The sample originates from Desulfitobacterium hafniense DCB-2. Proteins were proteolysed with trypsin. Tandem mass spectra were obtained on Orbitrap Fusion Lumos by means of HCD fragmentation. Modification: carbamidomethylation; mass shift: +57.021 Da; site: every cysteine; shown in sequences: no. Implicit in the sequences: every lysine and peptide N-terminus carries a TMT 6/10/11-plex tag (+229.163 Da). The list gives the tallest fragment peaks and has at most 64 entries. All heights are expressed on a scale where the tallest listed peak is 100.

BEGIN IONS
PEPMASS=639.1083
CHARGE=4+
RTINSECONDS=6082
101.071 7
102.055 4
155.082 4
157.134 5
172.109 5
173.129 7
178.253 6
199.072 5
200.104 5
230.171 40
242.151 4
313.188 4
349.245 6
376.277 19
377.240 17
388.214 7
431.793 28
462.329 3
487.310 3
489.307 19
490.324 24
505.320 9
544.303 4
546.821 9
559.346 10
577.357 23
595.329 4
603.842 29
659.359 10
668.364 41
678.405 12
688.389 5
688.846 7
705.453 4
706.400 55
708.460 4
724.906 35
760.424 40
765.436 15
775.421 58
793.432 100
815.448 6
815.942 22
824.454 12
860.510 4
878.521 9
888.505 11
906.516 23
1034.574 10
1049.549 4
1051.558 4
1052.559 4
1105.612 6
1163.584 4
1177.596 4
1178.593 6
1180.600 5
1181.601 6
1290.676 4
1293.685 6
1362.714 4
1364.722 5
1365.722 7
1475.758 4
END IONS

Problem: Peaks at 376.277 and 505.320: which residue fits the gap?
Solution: That is a gap of 129.043, so it matches glutamate (E) (residue mass 129.043).

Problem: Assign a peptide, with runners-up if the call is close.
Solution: FLSESIQALENDDKEK
Confidence: confident

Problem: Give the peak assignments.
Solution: 793.432 b5, 775.421 b5-H2O, 706.400 b4, 668.364 y7^2+, 230.171 whole tag, 760.424 y9^2+, 724.906 y8^2+, 603.842 y6^2+, 431.793 y3^2+, 490.324 b2, 577.357 b3, 906.516 b6, 815.942 y10-NH3^2+, 489.307 y4^2+, 376.277 y1, 377.240 b1, 765.436 a5, 824.454 y10^2+, 678.405 a4, 888.505 b6-H2O, 1034.574 b7, 559.346 b3-H2O, 659.359 y7-H2O^2+, 546.821 y5^2+, 878.521 a6, 505.320 y2, 101.071 imm Q, 815.448 y10-H2O^2+, 349.245 a1, 1105.612 b8, 172.109 internal QA-CO, 688.389 b4-H2O, 200.104 internal QA, 102.055 imm E, 595.329 y6-NH3^2+, 242.151 internal IQ, 313.188 internal IQA, 487.310 y2-H2O, 462.329 a2

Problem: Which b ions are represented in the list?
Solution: b1, b2, b3, b4, b5, b6, b7 and b8.

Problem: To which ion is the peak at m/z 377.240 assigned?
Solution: m/z 377.240 corresponds to b1, i.e. the first residue (F), charge 1+.

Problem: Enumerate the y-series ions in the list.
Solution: y1, y2, y3, y4, y5, y6, y7, y8, y9 and y10.

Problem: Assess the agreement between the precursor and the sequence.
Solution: Against the calculated m/z of 639.1058, the error is +3.9 ppm.